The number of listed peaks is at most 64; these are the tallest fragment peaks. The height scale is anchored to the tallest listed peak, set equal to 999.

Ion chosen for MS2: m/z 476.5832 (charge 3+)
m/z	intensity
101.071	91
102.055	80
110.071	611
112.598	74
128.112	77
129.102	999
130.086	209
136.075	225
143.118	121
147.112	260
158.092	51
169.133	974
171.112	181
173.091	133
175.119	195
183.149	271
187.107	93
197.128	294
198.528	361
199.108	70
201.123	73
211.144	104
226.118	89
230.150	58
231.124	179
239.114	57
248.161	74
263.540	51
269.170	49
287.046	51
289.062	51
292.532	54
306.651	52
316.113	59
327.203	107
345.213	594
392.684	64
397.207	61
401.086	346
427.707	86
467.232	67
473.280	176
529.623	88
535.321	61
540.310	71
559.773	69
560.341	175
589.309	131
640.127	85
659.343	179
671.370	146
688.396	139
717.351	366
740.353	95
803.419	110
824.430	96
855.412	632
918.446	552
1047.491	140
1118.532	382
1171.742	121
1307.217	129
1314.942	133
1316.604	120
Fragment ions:
imm. Q: 101.071
imm. E: 102.055
y1-H2O: 129.102
y1-NH3: 130.086
y1: 147.112
a2: 183.149
b2: 211.144
y2-H2O: 230.150
y2: 248.161
int(AED): 316.113
y3-H2O: 327.203
y3: 345.213
int(PVAE): 397.207
y10++: 559.773
y5: 560.341
y6-NH3: 671.370
y6: 688.396
b7: 740.353
y7: 803.419
y8: 918.446
y9: 1047.491
y10: 1118.532
Best match: LPVAEDDQSKPTK
Assignment confidence: secure
Modifications: none
Theoretical neutral mass: 1426.7304 Da
Explained intensity: 40%
Neutral mass: 1426.728 Da

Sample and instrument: The origin of the sample is Schistosoma mansoni. Sample details: material: esophageal fragment of adult worm; time: adult, 45 days after mouse infection. Proteolytic enzyme: trypsin. The mass spectrometer was Q Exactive HF.